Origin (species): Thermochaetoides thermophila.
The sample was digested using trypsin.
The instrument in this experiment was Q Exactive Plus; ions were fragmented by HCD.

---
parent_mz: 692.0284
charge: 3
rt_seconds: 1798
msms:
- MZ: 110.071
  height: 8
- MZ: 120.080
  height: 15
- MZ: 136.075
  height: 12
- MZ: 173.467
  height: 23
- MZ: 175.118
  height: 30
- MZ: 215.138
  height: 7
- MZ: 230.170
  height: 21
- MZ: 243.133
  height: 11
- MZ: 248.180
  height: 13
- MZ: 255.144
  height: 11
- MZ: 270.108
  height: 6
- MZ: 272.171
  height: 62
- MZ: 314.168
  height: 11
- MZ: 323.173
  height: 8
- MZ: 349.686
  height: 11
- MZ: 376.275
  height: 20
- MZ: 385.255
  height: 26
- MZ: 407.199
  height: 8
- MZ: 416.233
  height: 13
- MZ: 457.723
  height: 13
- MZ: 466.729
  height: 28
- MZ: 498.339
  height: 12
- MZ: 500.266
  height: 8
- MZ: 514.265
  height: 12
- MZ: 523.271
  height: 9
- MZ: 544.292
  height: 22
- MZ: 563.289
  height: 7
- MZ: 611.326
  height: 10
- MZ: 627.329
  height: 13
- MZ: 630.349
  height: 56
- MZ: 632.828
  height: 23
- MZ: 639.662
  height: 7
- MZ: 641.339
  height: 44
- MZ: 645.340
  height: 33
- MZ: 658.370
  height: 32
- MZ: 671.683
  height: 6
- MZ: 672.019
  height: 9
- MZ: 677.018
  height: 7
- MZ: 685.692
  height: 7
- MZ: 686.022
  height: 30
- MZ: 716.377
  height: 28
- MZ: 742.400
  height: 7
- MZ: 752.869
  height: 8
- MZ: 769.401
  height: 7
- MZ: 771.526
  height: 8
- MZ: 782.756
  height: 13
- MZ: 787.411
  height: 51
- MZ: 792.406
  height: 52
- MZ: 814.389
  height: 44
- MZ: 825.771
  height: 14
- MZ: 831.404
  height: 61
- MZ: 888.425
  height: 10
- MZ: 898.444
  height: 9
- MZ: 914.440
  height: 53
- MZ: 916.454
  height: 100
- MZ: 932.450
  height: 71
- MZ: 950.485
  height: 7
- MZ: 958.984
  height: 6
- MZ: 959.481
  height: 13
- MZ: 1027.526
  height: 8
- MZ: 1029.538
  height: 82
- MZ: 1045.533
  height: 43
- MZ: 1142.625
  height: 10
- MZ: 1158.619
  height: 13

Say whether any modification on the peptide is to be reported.
Yep: a TMT 6/10/11-plex tag on the N-terminus and carbamidomethylation on C12.

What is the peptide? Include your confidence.
[+229.1629]-ADQTADTLLEEC[+57.0215]ILPR
Confidence: very high

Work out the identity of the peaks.
175.118 y1 | 215.138 internal TL | 230.170 intact tag | 243.133 internal LE | 255.144 y2-NH3 | 272.171 y2 | 385.255 y3 | 416.233 b2 | 498.339 y4 | 544.292 b3 | 627.329 b4-H2O | 641.339 y5-NH3 | 645.340 b4 | 658.370 y5 | 686.022 precursor-H2O+++ | 716.377 b5 | 769.401 y6-H2O | 787.411 y6 | 831.404 b6 | 898.444 y7-H2O | 914.440 b7-H2O | 916.454 y7 | 932.450 b7 | 1027.526 b8-H2O | 1029.538 y8 | 1045.533 b8 | 1142.625 y9 | 1158.619 b9

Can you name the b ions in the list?
b2, b3, b4, b5, b6, b7, b8 and b9.

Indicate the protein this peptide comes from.
THO complex subunit 2 (CTHT_0037990, G0S891, Chaetomium thermophilum), residues 1312 to 1327.

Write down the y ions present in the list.
y1, y2, y3, y4, y5, y6, y7, y8 and y9.